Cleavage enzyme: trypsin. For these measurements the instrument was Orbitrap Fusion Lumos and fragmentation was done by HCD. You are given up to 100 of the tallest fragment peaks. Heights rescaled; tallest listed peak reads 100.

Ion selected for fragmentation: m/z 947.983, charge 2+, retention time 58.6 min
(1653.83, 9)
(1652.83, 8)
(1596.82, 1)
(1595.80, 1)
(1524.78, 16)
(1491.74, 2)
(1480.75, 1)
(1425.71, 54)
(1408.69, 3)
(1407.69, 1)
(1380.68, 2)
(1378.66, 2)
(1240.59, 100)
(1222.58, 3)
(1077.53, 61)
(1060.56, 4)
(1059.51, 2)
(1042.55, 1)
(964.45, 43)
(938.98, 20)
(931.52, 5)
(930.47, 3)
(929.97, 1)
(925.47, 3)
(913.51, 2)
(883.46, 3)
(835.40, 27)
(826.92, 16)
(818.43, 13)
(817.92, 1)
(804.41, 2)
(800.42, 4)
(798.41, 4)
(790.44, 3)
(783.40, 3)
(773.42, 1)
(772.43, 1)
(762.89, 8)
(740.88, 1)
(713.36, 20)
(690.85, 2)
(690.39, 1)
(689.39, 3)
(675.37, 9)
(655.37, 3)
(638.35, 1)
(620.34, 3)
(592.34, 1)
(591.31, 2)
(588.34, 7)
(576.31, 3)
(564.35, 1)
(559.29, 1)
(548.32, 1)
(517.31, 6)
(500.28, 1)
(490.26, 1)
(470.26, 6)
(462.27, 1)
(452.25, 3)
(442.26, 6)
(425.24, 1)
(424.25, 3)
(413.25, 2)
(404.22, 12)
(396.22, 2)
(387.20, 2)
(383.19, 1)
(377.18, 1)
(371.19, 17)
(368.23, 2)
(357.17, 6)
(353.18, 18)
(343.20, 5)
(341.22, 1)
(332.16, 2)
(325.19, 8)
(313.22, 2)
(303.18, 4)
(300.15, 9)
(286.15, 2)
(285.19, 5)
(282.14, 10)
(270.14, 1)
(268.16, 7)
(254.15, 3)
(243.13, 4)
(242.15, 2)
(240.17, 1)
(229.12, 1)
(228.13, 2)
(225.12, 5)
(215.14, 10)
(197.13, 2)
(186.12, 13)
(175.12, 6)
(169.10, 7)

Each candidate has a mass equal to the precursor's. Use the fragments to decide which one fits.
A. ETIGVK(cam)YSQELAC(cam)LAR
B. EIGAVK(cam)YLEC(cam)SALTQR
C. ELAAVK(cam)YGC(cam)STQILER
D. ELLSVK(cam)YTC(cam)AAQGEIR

B. Match counts for b and y ions: 2 for A, 29 for B, 5 for C and 5 for D.

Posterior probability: 0.90
What each peak is:
y1	175.12
a2	215.14
b2-H2O	225.12
internal GAV	228.13
internal IGA	242.15
b2	243.13
b3-H2O	282.14
internal VK(cam)	285.19
y2-NH3	286.15
b3	300.15
y2	303.18
internal IGAV	341.22
a4	343.20
b4-H2O	353.18
b4	371.19
y3-NH3	387.20
y3	404.22
internal GAVK(cam)	413.25
a5	442.26
b5-H2O	452.25
internal K(cam)YL	462.27
b5	470.26
y4-NH3	500.28
y4	517.31
y5	588.34
internal K(cam)YLE	591.31
b6-NH3	638.35
b6	655.37
y6	675.37
y11²⁺	713.36
y12²⁺	762.89
a7	790.44
y13²⁺	798.41
b7-H2O	800.42
y14-H2O²⁺	817.92
b7	818.43
y14²⁺	826.92
y7	835.40
y15²⁺	883.46
b8-H2O	913.51
b8	931.52
precursor-H2O²⁺	938.98
y8	964.45
b9-H2O	1042.55
y9-H2O	1059.51
b9	1060.56
y9	1077.53
y10-H2O	1222.58
y10	1240.59
b12	1378.66
y11-H2O	1407.69
y11-NH3	1408.69
y11	1425.71
b13	1491.74
y12	1524.78
y13	1595.80
y13 13C	1596.82
y14	1652.83
y14 13C	1653.83